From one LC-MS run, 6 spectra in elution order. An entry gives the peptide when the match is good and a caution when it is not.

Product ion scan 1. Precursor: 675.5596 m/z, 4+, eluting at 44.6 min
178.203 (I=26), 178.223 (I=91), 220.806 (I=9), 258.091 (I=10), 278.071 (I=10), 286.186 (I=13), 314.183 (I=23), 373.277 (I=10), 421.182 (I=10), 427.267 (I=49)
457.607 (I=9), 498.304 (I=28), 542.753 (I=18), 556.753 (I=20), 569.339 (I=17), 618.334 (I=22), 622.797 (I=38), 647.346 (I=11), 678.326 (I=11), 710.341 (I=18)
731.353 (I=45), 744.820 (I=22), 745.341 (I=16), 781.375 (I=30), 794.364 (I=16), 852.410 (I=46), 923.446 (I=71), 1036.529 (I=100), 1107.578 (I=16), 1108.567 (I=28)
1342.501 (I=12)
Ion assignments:
* 731.353 = y6
* 622.797 = y10^2
* 794.364 = y13^2
* 710.341 = b5
* 556.753 = b8^2
Possible peptides: {"LC[Carbamidomethyl]HK[GG]GEC[Carbamidomethyl]LVDEPC[Carbamidomethyl]KQPC[Carbamidomethyl]TTPR": 0.90}

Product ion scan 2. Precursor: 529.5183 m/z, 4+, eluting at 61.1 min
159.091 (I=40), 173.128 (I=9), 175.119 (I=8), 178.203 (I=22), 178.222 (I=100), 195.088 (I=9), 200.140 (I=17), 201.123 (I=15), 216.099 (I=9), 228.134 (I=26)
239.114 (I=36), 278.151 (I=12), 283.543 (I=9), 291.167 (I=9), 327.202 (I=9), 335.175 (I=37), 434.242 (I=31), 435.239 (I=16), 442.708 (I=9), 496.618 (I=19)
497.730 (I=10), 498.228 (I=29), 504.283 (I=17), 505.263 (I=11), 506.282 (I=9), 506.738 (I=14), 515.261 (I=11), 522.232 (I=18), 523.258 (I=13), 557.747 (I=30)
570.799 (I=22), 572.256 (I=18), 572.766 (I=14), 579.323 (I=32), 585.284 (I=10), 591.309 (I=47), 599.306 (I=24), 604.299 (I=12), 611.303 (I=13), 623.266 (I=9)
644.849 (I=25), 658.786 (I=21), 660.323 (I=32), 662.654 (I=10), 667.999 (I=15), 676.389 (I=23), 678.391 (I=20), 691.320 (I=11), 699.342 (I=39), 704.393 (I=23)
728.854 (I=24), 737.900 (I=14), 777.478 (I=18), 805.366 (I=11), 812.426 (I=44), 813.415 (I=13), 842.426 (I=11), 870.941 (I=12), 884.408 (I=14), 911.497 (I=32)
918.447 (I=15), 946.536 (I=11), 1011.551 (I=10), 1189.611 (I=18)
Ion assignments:
* 278.151 = y2
* 335.175 = y3
* 434.242 = y4
* 676.389 = y5
* 599.306 = y10^2
* 813.415 = y13^2
* 667.999 = y16^3
* 228.134 = b2
* 918.447 = b7
* 200.140 = a2
Possible peptides: {"INFDKYHPGYFGK[GG]VGMK": 0.99}

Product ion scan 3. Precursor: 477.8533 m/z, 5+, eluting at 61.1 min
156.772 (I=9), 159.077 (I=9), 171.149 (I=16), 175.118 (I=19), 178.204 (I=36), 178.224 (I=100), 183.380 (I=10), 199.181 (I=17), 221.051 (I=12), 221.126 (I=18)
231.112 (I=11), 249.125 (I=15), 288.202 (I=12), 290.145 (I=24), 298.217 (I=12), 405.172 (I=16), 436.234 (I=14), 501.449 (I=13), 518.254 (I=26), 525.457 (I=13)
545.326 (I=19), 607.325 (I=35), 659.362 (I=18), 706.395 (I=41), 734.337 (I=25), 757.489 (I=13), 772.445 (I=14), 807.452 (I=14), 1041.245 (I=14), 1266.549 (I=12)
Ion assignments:
* 175.118 = y1
* 290.145 = y2
* 405.172 = y3
* 518.254 = y4
* 734.337 = y6
Possible peptides: {"VNVDK[GG]VLERDQKLSELDDR": 0.65, "VNVDKVLERDQK[GG]LSELDDR": 0.25}
Same sequence; the site is what is uncertain.

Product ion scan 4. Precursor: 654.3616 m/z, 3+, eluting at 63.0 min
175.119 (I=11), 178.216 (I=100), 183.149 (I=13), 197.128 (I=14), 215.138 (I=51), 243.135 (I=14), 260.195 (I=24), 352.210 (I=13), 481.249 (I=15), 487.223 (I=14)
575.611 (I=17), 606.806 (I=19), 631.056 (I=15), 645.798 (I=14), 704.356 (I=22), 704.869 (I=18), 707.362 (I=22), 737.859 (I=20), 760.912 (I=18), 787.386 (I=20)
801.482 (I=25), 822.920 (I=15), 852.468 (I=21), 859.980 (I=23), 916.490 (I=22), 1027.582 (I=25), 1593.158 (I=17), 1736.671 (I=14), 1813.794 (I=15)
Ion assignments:
* 260.195 = y2
* 801.482 = y6
* 1027.582 = y8
* 704.356 = y11^2
* 760.912 = y12^2
* 859.980 = y14^2
* 243.135 = b2
* 916.490 = b8-H2O
* 215.138 = a2
Possible peptides: {"EIVVIHQDPEALK[GG]DIK": 0.90}

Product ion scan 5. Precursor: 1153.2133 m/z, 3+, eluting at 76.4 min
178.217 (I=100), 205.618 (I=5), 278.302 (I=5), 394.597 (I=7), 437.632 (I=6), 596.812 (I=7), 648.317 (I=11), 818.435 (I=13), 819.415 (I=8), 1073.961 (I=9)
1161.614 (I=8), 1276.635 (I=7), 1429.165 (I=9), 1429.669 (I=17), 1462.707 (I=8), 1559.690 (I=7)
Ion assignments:
* 648.317 = y6
* 818.435 = y8
* 1161.614 = y10
* 1276.635 = y11
* 1462.707 = y12
* 1073.961 = y17^2
* 1429.165 = y24^2
* 1429.669 = y24^2 iso1
Possible peptides: {"LTKEEPLSQITAYC[Carbamidomethyl]NSC[Carbamidomethyl]WDTK[GG]GLEDSVAK": 0.90}

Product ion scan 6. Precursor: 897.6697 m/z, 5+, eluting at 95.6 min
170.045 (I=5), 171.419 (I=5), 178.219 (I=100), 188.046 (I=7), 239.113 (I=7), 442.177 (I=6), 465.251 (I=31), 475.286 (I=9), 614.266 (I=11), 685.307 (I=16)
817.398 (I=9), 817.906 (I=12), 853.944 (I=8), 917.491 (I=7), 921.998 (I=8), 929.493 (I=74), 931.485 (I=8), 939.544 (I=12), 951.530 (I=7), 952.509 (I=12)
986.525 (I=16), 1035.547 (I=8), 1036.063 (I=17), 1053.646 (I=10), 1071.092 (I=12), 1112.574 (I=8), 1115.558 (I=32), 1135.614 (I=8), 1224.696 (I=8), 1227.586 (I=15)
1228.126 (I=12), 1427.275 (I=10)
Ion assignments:
* 475.286 = y4
* 929.493 = y8
* 465.251 = y8^2
* 1115.558 = y10
* 939.544 = b8
* 1224.696 = b11
* 1071.092 = b19^2
* 951.530 = b24^3
Possible peptides: {"KLEEVVQILGDKFPC[Carbamidomethyl]TLVAQK[GG]IDLPEYQGEPDEISIQK": 0.40, "KLEEVVQILGDK[GG]FPC[Carbamidomethyl]TLVAQKIDLPEYQGEPDEISIQK": 0.10}
Same sequence; the site is what is uncertain.

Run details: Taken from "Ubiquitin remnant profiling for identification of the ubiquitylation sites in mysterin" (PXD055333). The sample analysed here came from Homo sapiens. Sample details: strain: HEK293T; material: cells; genotype: mysterin RING finger mutant (H4014N) overexpression; extract: K-ε-GG ubiquitin remnant peptide enrichment. For digestion, trypsin was used. Instrument: Orbitrap Fusion Lumos (fragmentation by HCD).